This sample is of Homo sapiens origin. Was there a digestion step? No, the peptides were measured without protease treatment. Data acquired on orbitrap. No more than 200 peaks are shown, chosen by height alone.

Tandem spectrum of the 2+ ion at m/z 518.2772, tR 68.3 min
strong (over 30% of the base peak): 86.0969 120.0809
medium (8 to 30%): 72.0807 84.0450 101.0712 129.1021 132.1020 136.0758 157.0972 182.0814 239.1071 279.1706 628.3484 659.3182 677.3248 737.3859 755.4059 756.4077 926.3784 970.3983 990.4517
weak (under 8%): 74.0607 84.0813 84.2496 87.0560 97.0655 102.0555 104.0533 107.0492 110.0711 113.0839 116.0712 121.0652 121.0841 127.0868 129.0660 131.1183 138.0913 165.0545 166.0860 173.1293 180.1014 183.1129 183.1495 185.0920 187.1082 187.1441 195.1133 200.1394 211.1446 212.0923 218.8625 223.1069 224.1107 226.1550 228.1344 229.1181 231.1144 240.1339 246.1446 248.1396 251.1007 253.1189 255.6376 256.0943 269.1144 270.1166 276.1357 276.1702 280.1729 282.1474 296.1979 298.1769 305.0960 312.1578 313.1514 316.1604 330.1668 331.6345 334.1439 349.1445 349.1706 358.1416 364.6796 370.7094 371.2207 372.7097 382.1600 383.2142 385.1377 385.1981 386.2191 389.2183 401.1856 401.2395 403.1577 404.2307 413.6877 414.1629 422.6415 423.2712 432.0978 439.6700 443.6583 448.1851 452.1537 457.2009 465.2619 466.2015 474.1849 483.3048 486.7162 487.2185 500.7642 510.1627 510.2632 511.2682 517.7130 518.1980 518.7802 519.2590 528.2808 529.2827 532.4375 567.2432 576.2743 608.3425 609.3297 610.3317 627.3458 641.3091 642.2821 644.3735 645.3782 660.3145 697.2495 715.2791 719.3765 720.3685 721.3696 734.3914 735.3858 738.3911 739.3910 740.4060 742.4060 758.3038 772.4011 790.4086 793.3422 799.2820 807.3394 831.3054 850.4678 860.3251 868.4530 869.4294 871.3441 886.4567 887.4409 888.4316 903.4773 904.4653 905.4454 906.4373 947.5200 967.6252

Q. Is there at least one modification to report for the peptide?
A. No modification to report.

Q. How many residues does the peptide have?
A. The peptide is 9 residues long.

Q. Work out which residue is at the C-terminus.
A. Leucine or isoleucine (L/I)

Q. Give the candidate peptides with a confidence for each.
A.
1. KFQDGTLNL [very high]

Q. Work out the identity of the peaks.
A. 132.10 -> y1 | 246.14 -> y2 | 276.17 -> b2 | 404.23 -> b3 | 576.27 -> b5 | 677.32 -> b6 | 790.41 -> b7 | 228.13 -> y2-H2O | 229.12 -> y2-NH3 | 386.22 -> b3-H2O | 659.32 -> b6-H2O | 772.40 -> b7-H2O | 448.19 -> internal FQDG | 74.06 -> imm. T | 84.05 -> imm. Q-NH3 | 84.08 -> imm. K-NH3 | 86.10 -> imm. L/I | 87.06 -> imm. N | 101.07 -> imm. Q | 120.08 -> imm. F | 121.08 -> imm. F M+1

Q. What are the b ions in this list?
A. b2, b3, b5, b6 and b7.